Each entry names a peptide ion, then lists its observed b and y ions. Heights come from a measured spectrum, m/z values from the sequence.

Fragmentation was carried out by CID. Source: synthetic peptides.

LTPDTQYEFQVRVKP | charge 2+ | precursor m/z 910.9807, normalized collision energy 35
312.192,1 = b3
343.234,1 = y3
427.219,1 = b4
437.269,1 = y7(2+)
499.335,7 = y4
501.790,1 = y8(2+)
528.266,1 = b5
583.322,1 = y9(2+)
598.404,5 = y5
647.351,1 = y10(2+)
656.325,2 = b6
697.875,20 = y11(2+)
726.462,5 = y6
739.867,2 = b12(2+)
755.388,7 = y12(2+)
789.402,5 = b13(2+)
803.915,100 = y13(2+)
819.388,2 = b7
853.449,22 = b14(2+)
854.439,4 = y14(2+)
873.531,10 = y7
948.431,1 = b8
1002.573,6 = y8
1095.499,1 = b9
1165.636,9 = y9
1223.558,2 = b10
1293.695,2 = y10
1322.626,4 = b11
1394.743,3 = y11
1478.727,4 = b12
1509.770,2 = y12
1577.796,7 = b13
1606.822,3 = y13
1705.891,1 = b14

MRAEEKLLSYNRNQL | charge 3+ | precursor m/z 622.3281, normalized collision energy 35
180.097,1 = b3(2+)
260.160,1 = y2
288.149,6 = b2
309.139,1 = b5(2+)
322.677,1 = y5(2+)
359.186,5 = b3
373.187,6 = b6(2+)
374.203,3 = y3
404.209,4 = y6(2+)
429.729,75 = b7(2+)
447.725,3 = y7(2+)
486.271,72 = b8(2+)
488.229,27 = b4
504.267,18 = y8(2+)
529.787,36 = b9(2+)
530.305,36 = y4
560.809,6 = y9(2+)
611.318,30 = b10(2+)
617.271,8 = b5
644.347,37 = y5
668.340,5 = b11(2+)
689.378,10 = y11(2+)
745.366,60 = b6
746.390,34 = b12(2+)
753.899,3 = y12(2+)
789.418,9 = y13(2+)
803.412,29 = b13(2+)
807.411,47 = y6
858.450,22 = b7
867.441,30 = b14(2+)
867.468,30 = y14(2+)
894.443,100 = y7
971.534,4 = b8
1007.527,43 = y8
1058.566,1 = b9
1120.611,8 = y9

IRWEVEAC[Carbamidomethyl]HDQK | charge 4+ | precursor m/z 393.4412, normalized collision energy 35
138.089,1 = y2(2+)
147.113,2 = y1
176.424,1 = y4(3+)
195.603,1 = y3(2+)
228.640,9 = b3(2+)
229.767,1 = y5(3+)
253.447,11 = y6(3+)
264.132,1 = y4(2+)
270.192,13 = b2
275.171,23 = y2
293.161,21 = b4(2+)
296.461,2 = y7(3+)
329.484,27 = y8(3+)
342.695,31 = b5(2+)
344.148,5 = y5(2+)
372.498,4 = y9(3+)
379.666,35 = y6(2+)
394.522,1 = b9(3+)
407.216,7 = b6(2+)
432.865,26 = b10(3+)
434.524,10 = y10(3+)
442.735,4 = b7(2+)
444.187,100 = y7(2+)
456.272,9 = b3
475.551,11 = b11(3+)
486.558,47 = y11(3+)
493.722,64 = y8(2+)
522.750,1 = b8(2+)
527.257,2 = y4
558.243,5 = y9(2+)
585.314,36 = b4
591.280,1 = b9(2+)
651.283,3 = y10(2+)
684.383,5 = b5
687.288,1 = y5
729.333,1 = y11(2+)
758.325,1 = y6
813.425,1 = b6
887.368,1 = y7

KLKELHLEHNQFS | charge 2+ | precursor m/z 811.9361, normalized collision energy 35
242.186,1 = b2
253.118,1 = y2
370.281,2 = b3
375.237,1 = b6(2+)
381.164,1 = y6(2+)
381.177,1 = y3
437.706,1 = y7(2+)
495.220,2 = y4
496.300,1 = b8(2+)
499.324,2 = b4
506.236,1 = y8(2+)
562.778,1 = y9(2+)
564.830,3 = b9(2+)
612.408,8 = b5
621.851,9 = b10(2+)
627.299,1 = y10(2+)
632.279,14 = y5
685.881,30 = b11(2+)
691.347,11 = y11(2+)
747.889,12 = y12(2+)
749.467,12 = b6
759.415,100 = b12(2+)
761.321,9 = y6
862.551,17 = b7
874.405,9 = y7
991.594,18 = b8
1011.464,15 = y8
1124.548,8 = y9
1128.652,12 = b9
1242.695,6 = b10
1253.591,6 = y10
1370.754,1 = b11
1381.686,2 = y11
1494.770,1 = y12
1517.822,1 = b12

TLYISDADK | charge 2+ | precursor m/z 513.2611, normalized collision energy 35
147.113,1 = y1
215.139,21 = b2
262.140,1 = y2
268.122,1 = y5(2+)
324.664,1 = y6(2+)
333.177,4 = y3
378.202,10 = b3
406.195,6 = y7(2+)
448.204,6 = y4
462.737,2 = y8(2+)
491.286,17 = b4
535.236,12 = y5
578.318,1 = b5
648.320,19 = y6
693.345,1 = b6
764.383,2 = b7
811.383,100 = y7
879.409,4 = b8
924.467,1 = y8

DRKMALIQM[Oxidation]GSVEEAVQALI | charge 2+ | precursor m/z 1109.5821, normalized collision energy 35
400.230,2 = b3
444.282,2 = y4
531.271,1 = b4
543.350,2 = y5
602.308,1 = b5
614.387,1 = y6
673.850,3 = b12(2+)
715.392,1 = b6
738.371,3 = b13(2+)
743.430,4 = y7
802.892,5 = b14(2+)
828.476,2 = b7
838.411,7 = b15(2+)
872.472,4 = y8
887.945,11 = b16(2+)
951.974,24 = b17(2+)
956.535,9 = b8
987.493,43 = b18(2+)
1044.035,100 = b19(2+)
1052.069,52 = y19(2+)
1058.573,2 = y10
1115.594,6 = y11
1160.591,4 = b10
1247.624,2 = b11
1262.630,3 = y12
1346.692,6 = b12
1475.734,4 = b13
1503.772,1 = y14
1604.777,7 = b14
1675.814,5 = b15
1687.894,1 = y16
1774.883,9 = b16
1902.941,1 = b17
1947.029,1 = y18

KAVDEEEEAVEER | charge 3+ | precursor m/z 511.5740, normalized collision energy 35
175.119,3 = y1
200.139,1 = b2
217.106,1 = y3(2+)
266.640,16 = y4(2+)
272.142,1 = b5(2+)
299.208,5 = b3
302.158,12 = y5(2+)
304.162,18 = y2
336.664,1 = b6(2+)
366.680,7 = y6(2+)
401.185,10 = b7(2+)
414.235,3 = b4
431.201,5 = y7(2+)
433.204,100 = y3
465.706,44 = b8(2+)
495.722,2 = y8(2+)
501.225,99 = b9(2+)
532.273,75 = y4
543.277,6 = b5
550.759,73 = b10(2+)
560.244,1 = y9(2+)
603.310,33 = y5
615.280,17 = b11(2+)
617.757,3 = y10(2+)
667.291,1 = y11(2+)
672.320,12 = b6
679.802,6 = b12(2+)
702.810,1 = y12(2+)
732.352,10 = y6
801.362,12 = b7
861.395,1 = y7
930.405,15 = b8
1001.442,21 = b9
1100.511,1 = b10
1234.507,1 = y10

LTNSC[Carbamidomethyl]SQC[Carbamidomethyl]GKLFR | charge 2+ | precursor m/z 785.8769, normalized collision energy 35
322.187,18 = y2
329.182,1 = b3
390.713,1 = y6(2+)
416.214,4 = b4
435.271,36 = y3
498.258,2 = y8(2+)
563.366,8 = y4
568.745,1 = b10(2+)
576.245,3 = b5
578.273,14 = y9(2+)
620.388,31 = y5
621.790,36 = y10(2+)
625.287,1 = b11(2+)
663.277,2 = b6
678.811,100 = y11(2+)
698.821,1 = b12(2+)
729.335,60 = y12(2+)
780.419,20 = y6
791.335,2 = b7
908.477,22 = y7
951.366,3 = b8
995.509,56 = y8
1008.387,2 = b9
1136.482,11 = b10
1155.540,29 = y9
1242.572,20 = y10
1249.566,13 = b11
1356.615,11 = y11
1396.635,11 = b12
1457.662,1 = y12